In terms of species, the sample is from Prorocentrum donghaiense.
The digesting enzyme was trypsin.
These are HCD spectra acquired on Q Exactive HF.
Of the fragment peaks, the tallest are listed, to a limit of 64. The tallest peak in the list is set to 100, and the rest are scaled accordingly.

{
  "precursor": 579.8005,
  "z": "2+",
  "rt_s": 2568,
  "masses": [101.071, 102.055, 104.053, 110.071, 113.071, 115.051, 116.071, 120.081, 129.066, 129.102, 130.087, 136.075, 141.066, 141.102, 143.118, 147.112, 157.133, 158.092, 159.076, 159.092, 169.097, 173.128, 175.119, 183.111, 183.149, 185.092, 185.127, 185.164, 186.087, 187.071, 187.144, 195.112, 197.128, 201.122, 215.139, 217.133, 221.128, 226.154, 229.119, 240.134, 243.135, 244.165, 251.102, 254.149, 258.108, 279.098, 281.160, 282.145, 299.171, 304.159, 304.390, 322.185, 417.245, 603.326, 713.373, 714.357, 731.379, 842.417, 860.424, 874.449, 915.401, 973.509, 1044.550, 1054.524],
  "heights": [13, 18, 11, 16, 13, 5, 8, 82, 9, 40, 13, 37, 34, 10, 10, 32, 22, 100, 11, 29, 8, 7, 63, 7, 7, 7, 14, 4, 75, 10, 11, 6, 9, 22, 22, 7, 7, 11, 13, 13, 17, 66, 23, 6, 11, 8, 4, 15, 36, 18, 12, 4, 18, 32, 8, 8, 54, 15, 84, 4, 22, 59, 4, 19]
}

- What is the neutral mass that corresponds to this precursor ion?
  It comes to 1157.586 Da, via (m/z − 1.00728) × 2.

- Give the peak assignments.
    175.119 y1 +R
  304.159 y2 +E
  417.245 y3 +L
  603.326 y4 +W
  731.379 y5 +Q
  860.424 y6 +E
  973.509 y7 +L
  1044.550 y8 +A
  186.087 b2 +NA
  299.171 b3 +L
  713.373 y5-H2O
  714.357 y5-NH3
  842.417 y6-H2O
  281.160 b3-H2O
  282.145 b3-NH3
  158.092 a2
  157.133 internal-AL-CO
  185.127 internal-AL
  215.139 internal-LE-CO
  243.135 internal-LE
  258.108 internal-EQ
  101.071 immonium Q
  102.055 immonium E
  159.092 immonium W

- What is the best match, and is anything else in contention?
  1. NALEQWLER, probability 99%

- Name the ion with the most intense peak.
  The annotation at m/z 158.092 is a2, which stands for the first 2 residues (NA), charge 1+, minus CO.